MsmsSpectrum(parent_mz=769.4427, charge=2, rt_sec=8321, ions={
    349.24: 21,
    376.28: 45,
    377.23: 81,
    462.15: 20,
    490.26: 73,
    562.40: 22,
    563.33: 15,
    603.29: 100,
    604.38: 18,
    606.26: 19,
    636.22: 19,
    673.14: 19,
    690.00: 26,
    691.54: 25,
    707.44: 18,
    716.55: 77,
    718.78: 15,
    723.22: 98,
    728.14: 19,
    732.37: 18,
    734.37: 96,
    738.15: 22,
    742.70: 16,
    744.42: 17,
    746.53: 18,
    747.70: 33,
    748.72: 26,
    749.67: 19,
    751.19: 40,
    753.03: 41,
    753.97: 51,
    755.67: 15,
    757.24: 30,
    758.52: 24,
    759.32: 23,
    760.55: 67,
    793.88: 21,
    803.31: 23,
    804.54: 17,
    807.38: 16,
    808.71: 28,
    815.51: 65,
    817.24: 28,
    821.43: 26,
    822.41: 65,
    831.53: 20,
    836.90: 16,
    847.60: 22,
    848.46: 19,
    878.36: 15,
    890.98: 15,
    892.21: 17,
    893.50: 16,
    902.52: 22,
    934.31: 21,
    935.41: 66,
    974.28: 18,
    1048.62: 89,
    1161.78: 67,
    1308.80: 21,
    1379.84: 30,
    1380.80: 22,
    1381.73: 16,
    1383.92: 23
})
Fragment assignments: 603.29 -> b3 | 723.22 -> y6 | 1048.62 -> y9 | 377.23 -> b1 | 716.55 -> b4 | 490.26 -> b2 | 760.55 -> parent-H2O++ | 1161.78 -> y10 | 935.41 -> y8 | 822.41 -> y7 | 815.51 -> b5 | 902.52 -> b6 | 349.24 -> a1 | 462.15 -> a2 | 636.22 -> y5 | 604.38 -> b3 M+1
What it could be: {"[TMT6plex]-FILLVSGFC[Carbamidomethyl]PR": "99%"}
PTMs: a TMT 6/10/11-plex tag on the N-terminus and carbamidomethylation on C9
Theoretical neutral mass: 1536.8689 Da
Cleavages seen: 6 of 10
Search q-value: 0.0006
Organism: Homo sapiens
Neutral mass: 1536.871 Da
Residues the ladder does not order: G7-R11

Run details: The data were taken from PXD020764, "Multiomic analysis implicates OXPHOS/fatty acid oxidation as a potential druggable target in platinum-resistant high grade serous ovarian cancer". The sample derives from Homo sapiens. Conditions of this sample: material: cells; health: high grade serous ovarian cancer; extract: acetyl-lysine peptide enrichment (acetylome); multiplexed conditions: cell line pairs (platinum-sensitive and resistant), carboplatin 8 h, 24 h or vehicle, plus bridge channel. The proteins were cleaved with trypsin. Instrument used: Orbitrap Fusion. Fragmentation used: CID. Fragment tolerance: 0.5 m/z.